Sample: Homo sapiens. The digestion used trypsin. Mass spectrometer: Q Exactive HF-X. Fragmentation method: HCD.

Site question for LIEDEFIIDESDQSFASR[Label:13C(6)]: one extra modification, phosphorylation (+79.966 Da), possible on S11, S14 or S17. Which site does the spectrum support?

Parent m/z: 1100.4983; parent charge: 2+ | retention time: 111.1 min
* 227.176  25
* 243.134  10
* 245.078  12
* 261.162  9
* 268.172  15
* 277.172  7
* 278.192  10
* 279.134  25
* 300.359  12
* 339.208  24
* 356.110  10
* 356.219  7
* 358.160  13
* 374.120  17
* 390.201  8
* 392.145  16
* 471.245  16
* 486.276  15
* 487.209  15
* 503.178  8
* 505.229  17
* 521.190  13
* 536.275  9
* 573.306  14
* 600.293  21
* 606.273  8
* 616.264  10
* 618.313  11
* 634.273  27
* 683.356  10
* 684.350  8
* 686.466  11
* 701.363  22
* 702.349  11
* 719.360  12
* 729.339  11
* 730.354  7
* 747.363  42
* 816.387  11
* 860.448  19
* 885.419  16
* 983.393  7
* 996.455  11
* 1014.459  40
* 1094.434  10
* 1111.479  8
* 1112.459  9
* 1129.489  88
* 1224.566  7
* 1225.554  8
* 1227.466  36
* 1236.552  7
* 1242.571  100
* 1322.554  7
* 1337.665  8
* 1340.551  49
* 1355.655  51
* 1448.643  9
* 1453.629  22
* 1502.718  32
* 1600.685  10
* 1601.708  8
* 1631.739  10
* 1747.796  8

The peptide is LIEDEFIIDES[Phospho]DQSFASR[Label:13C(6)]; the site is S11. S11 fits y5 at 573.306 and y6 at 701.363; the alternative, S14, fails to. Supporting ion data: y3 at 339.208, y4 at 486.276 and y6 at 701.363. Fit: S11, not S17.

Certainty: 0.99
Peaks accounted for:
y2 +SR[Label:13C(6)]	268.172
y3 +A	339.208
y4 +F	486.276
y5 +S	573.306
y6 +Q	701.363
y7 +D	816.387
y8 +S[Phospho]	983.393
y10 +DE	1227.466
y11 +I	1340.551
y12 +I	1453.629
y13 +F	1600.685
b2 +LI	227.176
b3 +E	356.219
b4 +D	471.245
b5 +E	600.293
b6 +F	747.363
b7 +I	860.448
y6-H2O	683.356
y6-NH3	684.350
y8-H3PO4	885.419
y9-H3PO4	1014.459
y9-H2O	1094.434
y10-H3PO4	1129.489
y11-H3PO4	1242.571
y11-H2O	1322.554
y12-H3PO4	1355.655
y13-H3PO4	1502.718
y14-H3PO4	1631.739
b6-H2O	729.339
a6	719.360
internal IE	243.134
internal ED	245.078
internal FI	261.162
internal EDE-H2O	356.110
internal IED	358.160
internal EDE	374.120
internal EFI	390.201
internal DEF	392.145
internal DEFI	505.229
internal EDEF	521.190